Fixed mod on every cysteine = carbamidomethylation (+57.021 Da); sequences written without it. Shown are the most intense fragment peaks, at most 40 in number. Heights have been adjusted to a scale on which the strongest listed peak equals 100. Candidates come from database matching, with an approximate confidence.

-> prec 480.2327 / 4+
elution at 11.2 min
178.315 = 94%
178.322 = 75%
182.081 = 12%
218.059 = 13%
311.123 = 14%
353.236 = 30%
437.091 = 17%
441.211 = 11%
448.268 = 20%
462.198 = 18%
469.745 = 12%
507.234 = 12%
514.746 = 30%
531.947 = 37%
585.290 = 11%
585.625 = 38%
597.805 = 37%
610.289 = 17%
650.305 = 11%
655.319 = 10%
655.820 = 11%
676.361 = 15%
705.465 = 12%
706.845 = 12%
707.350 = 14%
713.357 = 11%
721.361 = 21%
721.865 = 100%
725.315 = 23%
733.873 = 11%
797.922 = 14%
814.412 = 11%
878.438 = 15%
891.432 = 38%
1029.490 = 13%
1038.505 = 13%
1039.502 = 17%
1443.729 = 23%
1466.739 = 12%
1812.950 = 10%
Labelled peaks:
* 182.081 = y1+ +Y
* 610.289 = z4+
* 725.315 = z5+ +D
* 441.211 = z6++ +R
* 514.746 = z7++ +F
* 650.305 = z10++ +SPS
* 706.845 = z11++ +L
* 814.412 = z13++ +KS
* 218.059 = b2+ +GC
* 507.234 = c5+
* 707.350 = c7+ +LS
* 891.432 = c9+ +PS
* 1038.505 = c10+ +F
* 597.805 = c11++ +R
* 655.319 = c12++ +D
* 531.947 = c14+++ +RK
* 585.290 = c15+++ +C
* 1029.490 = z7+H+
* 655.820 = c12++ isotope
* 1039.502 = c10+ isotope
Match: GCGKSLSPSFRDRKCY
Confidence: 0.99
Calculated mass: 1916.8985 Da; Share of listed intensity explained: 39%; Backbone bonds with an ion: 11 of 15; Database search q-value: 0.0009; From protein: CD5 antigen-like (CD5L, O43866); Residues: 286-301; Protein's organism: Homo sapiens

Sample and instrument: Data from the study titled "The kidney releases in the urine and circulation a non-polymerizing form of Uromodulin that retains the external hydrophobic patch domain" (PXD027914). The sample was sourced from Homo sapiens. Sample details: method: Orbitrap Fusion Lumos, chymotrypsin digest, EThcD. The proteins had been digested by chymotrypsin. Method used for fragmentation: EThcD.